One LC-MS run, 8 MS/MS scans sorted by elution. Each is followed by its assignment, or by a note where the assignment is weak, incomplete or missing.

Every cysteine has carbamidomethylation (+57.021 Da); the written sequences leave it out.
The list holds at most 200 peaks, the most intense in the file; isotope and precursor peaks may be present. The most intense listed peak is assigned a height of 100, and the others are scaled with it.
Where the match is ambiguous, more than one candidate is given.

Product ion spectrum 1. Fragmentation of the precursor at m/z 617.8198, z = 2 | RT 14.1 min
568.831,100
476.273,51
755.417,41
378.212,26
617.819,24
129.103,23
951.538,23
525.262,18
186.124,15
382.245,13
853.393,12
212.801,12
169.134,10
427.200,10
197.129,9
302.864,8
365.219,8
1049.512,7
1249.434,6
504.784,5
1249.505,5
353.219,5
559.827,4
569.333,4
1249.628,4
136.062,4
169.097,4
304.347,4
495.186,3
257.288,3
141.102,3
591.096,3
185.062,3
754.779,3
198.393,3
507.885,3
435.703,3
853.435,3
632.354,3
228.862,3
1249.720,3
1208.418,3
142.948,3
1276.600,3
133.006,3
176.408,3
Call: GKPVPTQGS[+79.9663]RK
Assignment confidence: tentative
Not ruled out: GKPVPT[+79.9663]QGSRK [doubtful]
Localization is not certain.
Fragment matches under the best match:
mz,ion
129.103,y1-H2O
169.097,b2-NH3
169.134,internal-PV-CO
186.124,b2
197.129,internal-PV
365.219,b4-NH3
378.212,y7-H3PO4++
382.245,b4
427.200,y7++
476.273,y9-H3PO4++
525.262,y9++
568.831,parent-H3PO4++
569.333,parent-H3PO4++ 13C
617.819,parent++
755.417,y7-H3PO4
853.393,y7
951.538,y9-H3PO4
1049.512,y9

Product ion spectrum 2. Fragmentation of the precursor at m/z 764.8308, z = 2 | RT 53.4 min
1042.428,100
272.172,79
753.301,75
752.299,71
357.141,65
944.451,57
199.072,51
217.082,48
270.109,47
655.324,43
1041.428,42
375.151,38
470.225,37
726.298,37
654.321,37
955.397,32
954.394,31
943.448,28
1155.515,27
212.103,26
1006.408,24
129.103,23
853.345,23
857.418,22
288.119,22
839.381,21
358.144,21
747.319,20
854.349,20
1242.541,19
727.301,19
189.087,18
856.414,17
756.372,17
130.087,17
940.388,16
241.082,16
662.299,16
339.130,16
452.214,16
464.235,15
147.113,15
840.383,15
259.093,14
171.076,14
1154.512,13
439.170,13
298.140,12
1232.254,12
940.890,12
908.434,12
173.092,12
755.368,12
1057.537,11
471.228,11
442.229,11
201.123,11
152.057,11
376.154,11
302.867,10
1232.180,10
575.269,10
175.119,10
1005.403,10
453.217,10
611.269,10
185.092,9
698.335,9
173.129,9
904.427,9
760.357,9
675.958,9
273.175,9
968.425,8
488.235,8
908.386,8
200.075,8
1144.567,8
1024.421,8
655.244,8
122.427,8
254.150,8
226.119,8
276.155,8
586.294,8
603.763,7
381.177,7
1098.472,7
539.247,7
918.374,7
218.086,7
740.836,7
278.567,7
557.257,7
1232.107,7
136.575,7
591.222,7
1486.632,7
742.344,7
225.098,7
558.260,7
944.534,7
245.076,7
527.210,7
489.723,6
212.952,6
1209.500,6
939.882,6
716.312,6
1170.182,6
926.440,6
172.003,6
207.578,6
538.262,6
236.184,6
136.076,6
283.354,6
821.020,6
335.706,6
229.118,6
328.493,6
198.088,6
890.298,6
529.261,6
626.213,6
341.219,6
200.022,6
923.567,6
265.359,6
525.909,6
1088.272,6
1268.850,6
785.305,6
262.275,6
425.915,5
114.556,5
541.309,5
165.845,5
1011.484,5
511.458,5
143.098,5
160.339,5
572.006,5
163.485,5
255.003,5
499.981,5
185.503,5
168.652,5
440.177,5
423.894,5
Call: DTASLSTTPSES[+79.9663]PR
Assignment confidence: confident
PTMs: phosphorylation on S12
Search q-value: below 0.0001
Fragment matches:
mz,ion
175.119,y1
189.087,a2
199.072,b2-H2O
200.075,b2-H2O 13C
217.082,b2
218.086,b2 13C
270.109,b3-H2O
272.172,y2
273.175,y2 13C
288.119,b3
357.141,b4-H2O
358.144,b4-H2O 13C
375.151,b4
376.154,b4 13C
439.170,y3
440.177,y3 13C
470.225,b5-H2O
471.228,b5-H2O 13C
488.235,b5
557.257,b6-H2O
575.269,b6
654.321,y6-H3PO4
655.244,y5
752.299,y6
755.368,y7-H3PO4
853.345,y7
854.349,y7 13C
954.394,y8
955.397,y8 13C
1041.428,y9
1154.512,y10

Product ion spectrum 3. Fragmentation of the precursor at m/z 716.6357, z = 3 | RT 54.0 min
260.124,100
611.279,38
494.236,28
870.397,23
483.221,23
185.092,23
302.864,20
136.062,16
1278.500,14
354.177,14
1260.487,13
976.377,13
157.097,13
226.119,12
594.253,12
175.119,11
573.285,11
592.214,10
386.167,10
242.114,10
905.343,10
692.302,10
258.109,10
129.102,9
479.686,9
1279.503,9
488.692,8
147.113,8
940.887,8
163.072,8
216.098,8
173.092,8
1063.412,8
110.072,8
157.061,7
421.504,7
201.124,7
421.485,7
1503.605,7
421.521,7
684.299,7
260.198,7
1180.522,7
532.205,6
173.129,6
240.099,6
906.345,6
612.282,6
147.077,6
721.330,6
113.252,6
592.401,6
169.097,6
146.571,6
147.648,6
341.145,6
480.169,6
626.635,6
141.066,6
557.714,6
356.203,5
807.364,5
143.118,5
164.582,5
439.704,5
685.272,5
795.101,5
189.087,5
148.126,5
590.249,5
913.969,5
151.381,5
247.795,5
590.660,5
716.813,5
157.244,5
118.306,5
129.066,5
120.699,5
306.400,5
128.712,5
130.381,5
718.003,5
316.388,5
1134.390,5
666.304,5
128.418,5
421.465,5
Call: S[+79.9663]SHSLPSEASSQPQQEQPSG
Assignment confidence: doubtful
Not ruled out: SS[+79.9663]HSLPSEASSQPQQEQPSG [doubtful]; SSHS[+79.9663]LPSEASSQPQQEQPSG [doubtful]
Localization is not certain.
Fragment matches under the best match:
mz,ion
110.072,H immonium
157.061,b2-H3PO4
163.072,y2
242.114,y3-H2O
260.124,y3
354.177,internal-QPQ
386.167,internal-QQE
439.704,b9-H3PO4++
479.686,b9-H2O++
483.221,b10-H3PO4++
488.692,b9++
494.236,b5-H3PO4
532.205,b10++
592.214,b5
611.279,internal-PQQEQ
612.282,internal-PQQEQ 13C
807.364,b8-H3PO4
870.397,y8
905.343,b8
906.345,b8 13C
976.377,b9
1063.412,b10
1180.522,b12-H3PO4
1260.487,b12-H2O
1278.500,b12
1279.503,b12 13C
1503.605,b14

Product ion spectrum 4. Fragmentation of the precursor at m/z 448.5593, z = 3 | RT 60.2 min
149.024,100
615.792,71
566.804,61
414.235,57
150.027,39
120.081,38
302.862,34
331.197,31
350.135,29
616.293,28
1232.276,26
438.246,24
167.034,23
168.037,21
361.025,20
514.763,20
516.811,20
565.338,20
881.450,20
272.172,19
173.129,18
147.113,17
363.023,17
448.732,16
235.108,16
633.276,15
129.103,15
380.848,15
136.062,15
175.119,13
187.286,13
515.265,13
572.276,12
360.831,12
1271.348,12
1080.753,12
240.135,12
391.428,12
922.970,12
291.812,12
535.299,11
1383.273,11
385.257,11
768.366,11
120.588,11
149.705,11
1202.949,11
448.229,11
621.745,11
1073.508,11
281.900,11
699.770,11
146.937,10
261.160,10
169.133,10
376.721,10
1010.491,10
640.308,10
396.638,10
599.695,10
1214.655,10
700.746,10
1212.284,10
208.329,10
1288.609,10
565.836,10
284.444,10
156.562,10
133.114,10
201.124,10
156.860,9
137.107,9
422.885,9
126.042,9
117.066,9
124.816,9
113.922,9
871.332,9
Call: ISDFLQKT[+79.9663]PSK
Assignment confidence: fairly confident
Not ruled out: ISDFLQKTPS[+79.9663]K [doubtful]
Localization is not certain.
PTMs: phosphorylation on T8
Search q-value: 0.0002
Fragment matches under the best match:
mz,ion
120.081,F immonium
129.103,y1-H2O
147.113,y1
173.129,a2
201.124,b2
331.197,y3
350.135,internal-SDF
414.235,y4-H3PO4
514.763,y8++
515.265,y8++ 13C
566.804,y10-H3PO4++
572.276,y9++
615.792,y10++
616.293,y10++ 13C
640.308,y5
768.366,y6
881.450,y7

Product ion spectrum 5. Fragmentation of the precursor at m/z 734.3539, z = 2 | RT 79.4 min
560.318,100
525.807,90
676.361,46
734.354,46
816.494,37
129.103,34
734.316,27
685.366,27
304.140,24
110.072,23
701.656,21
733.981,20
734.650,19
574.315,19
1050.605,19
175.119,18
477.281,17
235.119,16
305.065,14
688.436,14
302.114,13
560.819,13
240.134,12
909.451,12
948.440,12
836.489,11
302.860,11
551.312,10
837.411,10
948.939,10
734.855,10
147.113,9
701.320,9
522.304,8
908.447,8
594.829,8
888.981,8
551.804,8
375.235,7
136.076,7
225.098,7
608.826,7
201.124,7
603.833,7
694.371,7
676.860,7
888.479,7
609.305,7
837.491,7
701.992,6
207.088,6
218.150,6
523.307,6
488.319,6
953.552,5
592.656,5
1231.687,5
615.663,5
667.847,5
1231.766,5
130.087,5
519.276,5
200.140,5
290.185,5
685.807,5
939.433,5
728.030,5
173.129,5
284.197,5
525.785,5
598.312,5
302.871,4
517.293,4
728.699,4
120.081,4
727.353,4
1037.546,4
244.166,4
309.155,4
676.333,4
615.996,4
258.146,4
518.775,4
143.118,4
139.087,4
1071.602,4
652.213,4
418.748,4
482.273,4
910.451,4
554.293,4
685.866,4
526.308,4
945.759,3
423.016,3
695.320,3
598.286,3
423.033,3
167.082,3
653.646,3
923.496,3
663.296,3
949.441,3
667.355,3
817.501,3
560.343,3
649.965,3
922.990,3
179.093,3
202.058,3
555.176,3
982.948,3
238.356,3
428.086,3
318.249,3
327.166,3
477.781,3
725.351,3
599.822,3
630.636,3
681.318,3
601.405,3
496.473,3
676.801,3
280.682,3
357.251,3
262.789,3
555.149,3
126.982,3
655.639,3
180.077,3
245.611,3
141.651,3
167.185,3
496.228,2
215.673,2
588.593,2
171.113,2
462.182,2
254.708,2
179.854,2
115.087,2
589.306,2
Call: YSS[+79.9663]PHQSLLSIR
Assignment confidence: confident
PTMs: phosphorylation on S3
Fragment matches:
mz,ion
110.072,H immonium
136.076,Y immonium
173.129,internal-SL-CO
175.119,y1
201.124,internal-SL
235.119,internal-PH
375.235,y3
477.281,y8++
477.781,y8++ 13C
488.319,y4
517.293,y9-NH3++
525.807,y9++
526.308,y9++ 13C
560.318,y10-H3PO4++
560.819,y10-H3PO4++ 13C
598.312,b11-H3PO4++
601.405,y5
603.833,y11-H3PO4++
609.305,y10++
652.213,b5
685.366,parent-H3PO4++
685.866,parent-H3PO4++ 13C
688.436,y6
725.351,parent-H2O++
734.354,parent++
734.855,parent++ 13C
816.494,y7
817.501,y7 13C
953.552,y8
1050.605,y9

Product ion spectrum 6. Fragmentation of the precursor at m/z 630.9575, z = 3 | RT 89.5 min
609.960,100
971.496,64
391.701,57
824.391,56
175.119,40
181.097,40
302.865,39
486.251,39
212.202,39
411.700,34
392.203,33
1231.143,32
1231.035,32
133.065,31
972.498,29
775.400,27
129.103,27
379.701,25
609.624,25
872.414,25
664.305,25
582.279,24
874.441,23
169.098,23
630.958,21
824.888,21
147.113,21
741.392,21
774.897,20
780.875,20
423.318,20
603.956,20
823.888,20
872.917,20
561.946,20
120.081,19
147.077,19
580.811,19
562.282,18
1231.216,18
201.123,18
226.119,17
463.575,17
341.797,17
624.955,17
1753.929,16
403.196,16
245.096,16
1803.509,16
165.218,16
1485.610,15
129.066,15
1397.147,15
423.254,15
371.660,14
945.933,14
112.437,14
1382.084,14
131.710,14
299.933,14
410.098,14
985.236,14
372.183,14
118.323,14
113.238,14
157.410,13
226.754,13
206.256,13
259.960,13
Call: M[+15.9949]PSARPPS[+79.9663]PPLSSWER
Assignment confidence: leaning
Not ruled out: M[+15.9949]PS[+79.9663]ARPPSPPLSSWER [doubtful]
Localization is not certain.
Fragment matches under the best match:
mz,ion
175.119,y1
181.097,b2-CH4SO
245.096,b2
411.700,b8-H3PO4++
486.251,y8++
609.624,parent-CH4SO+++
624.955,parent-H2O+++
630.958,parent+++
664.305,y5
774.897,y14-H3PO4++
775.400,y14-H3PO4++ 13C
823.888,y14++
872.414,y15++
872.917,y15++ 13C
874.441,y7
945.933,parent++
971.496,y8
972.498,y8 13C

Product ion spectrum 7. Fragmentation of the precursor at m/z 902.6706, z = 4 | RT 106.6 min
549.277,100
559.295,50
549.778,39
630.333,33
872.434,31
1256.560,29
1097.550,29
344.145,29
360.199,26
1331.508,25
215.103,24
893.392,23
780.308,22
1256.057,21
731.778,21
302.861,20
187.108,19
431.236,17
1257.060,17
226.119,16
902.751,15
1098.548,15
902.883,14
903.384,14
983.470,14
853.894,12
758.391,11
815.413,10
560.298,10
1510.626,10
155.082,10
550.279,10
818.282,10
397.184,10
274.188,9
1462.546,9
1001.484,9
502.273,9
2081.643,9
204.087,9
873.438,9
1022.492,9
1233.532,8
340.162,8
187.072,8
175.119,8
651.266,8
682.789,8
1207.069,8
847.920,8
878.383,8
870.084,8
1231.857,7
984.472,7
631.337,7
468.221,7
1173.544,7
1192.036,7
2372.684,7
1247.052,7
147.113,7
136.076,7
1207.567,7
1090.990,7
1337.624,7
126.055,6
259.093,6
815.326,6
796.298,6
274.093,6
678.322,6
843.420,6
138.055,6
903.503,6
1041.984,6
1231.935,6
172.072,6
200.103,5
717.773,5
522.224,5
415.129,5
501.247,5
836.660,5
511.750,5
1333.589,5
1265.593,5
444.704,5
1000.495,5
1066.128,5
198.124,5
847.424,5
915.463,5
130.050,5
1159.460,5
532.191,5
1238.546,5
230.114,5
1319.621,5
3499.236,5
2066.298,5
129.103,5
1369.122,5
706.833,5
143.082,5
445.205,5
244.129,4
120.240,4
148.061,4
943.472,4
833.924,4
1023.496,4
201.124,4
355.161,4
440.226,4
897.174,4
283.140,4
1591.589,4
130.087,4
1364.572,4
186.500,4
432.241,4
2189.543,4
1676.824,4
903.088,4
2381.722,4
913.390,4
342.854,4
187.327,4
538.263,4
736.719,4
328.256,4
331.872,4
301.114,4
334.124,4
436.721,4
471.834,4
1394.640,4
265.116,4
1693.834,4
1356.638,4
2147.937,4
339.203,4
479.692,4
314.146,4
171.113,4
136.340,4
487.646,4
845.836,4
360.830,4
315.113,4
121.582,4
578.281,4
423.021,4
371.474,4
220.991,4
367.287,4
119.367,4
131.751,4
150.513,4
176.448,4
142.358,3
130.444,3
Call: ES[+79.9663]PRPLQLPGAEGPAISDGEEGGGEPGAGGGAAGAAGAGR
Assignment confidence: fairly confident
PTMs: phosphorylation on S2
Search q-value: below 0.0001
Fragment matches:
mz,ion
143.082,internal-AA
155.082,internal-PG
172.072,internal-GGG
175.119,y1
187.072,internal-EG
200.103,internal-GAA
201.124,internal-IS
226.119,internal-PGA
259.093,internal-EE
283.140,internal-PGAG
301.114,internal-EGGG
339.203,internal-PLQ
340.162,internal-PGAGG
355.161,internal-PGAE
360.199,y4
397.184,internal-PGAGGG
431.236,y5
432.241,y5 13C
436.721,y12++
444.704,b7++
445.205,b7++ 13C
501.247,b8++
502.273,y6
532.191,b4-H2O
549.277,y15++
549.778,y15++ 13C
550.279,y15++ 13C2
559.295,y7
560.298,y7 13C
578.281,b10++
630.333,y8
631.337,y8 13C
678.322,b12++
706.833,b13++
758.391,y10
815.413,y11
847.424,b16++
847.920,b16++ 13C
872.434,y12
873.438,y12 13C
943.472,y13
983.470,b8-H2O
984.472,b8-H2O 13C
1000.495,y14
1001.484,b8
1097.550,y15
1098.548,y15 13C
1207.069,b25-H3PO4++
1207.567,b25-H3PO4++ 13C
1247.052,b25-H2O++
1256.057,b25++
1256.560,b25++ 13C
1257.060,b25++ 13C2
1265.593,y17-H2O
1319.621,b28-H3PO4++
1337.624,b12-H2O
1394.640,b13-H2O
1693.834,b16

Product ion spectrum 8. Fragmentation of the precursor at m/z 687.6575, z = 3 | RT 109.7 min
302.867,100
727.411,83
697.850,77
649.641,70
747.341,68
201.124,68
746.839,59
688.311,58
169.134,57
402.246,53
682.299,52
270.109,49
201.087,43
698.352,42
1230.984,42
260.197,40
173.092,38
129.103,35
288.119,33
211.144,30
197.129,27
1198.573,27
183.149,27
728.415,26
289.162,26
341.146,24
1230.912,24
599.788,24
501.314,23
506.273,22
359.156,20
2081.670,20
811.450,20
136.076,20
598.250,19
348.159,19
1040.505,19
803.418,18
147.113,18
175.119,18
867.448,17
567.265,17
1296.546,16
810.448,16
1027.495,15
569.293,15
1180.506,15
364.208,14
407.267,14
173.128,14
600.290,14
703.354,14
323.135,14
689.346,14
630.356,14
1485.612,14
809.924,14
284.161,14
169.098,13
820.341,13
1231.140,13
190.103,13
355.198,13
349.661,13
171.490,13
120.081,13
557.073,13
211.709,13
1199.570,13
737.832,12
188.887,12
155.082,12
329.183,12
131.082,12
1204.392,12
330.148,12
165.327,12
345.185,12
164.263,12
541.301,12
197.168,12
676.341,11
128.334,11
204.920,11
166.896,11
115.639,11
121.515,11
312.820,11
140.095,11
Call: AESAPLPVSADDT[+79.9663]PEVLNR
Assignment confidence: confident
PTMs: phosphorylation on T13
Fragment matches:
mz,ion
173.092,a2
175.119,y1
201.087,b2
270.109,b3-H2O
284.161,internal-PVS
288.119,b3
289.162,y2
341.146,b4-H2O
355.198,internal-PVSA
359.156,b4
364.208,y6++
402.246,y3
407.267,internal-PLPV
501.314,y4
541.301,a6
569.293,b6
599.788,y11-H3PO4++
600.290,y11-H3PO4++ 13C
630.356,y5
697.850,y13-H3PO4++
698.352,y13-H3PO4++ 13C
727.411,y6
728.415,y6 13C
737.832,y13-H2O++
746.839,y13++
747.341,y13++ 13C
810.448,y7-H3PO4
1040.505,y9-H3PO4
1198.573,y11-H3PO4
1199.570,y11-H3PO4 13C
1296.546,y11

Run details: The material is from Homo sapiens. Recorded for this sample: material: brain tissue, entorhinal cortex; clinical group: Alzheimer's disease (Braak stage III-IV); extract: Fe(III)-IMAC phosphopeptide enrichment. Digestion: trypsin. Instrument: Q Exactive HF; fragmentation: HCD.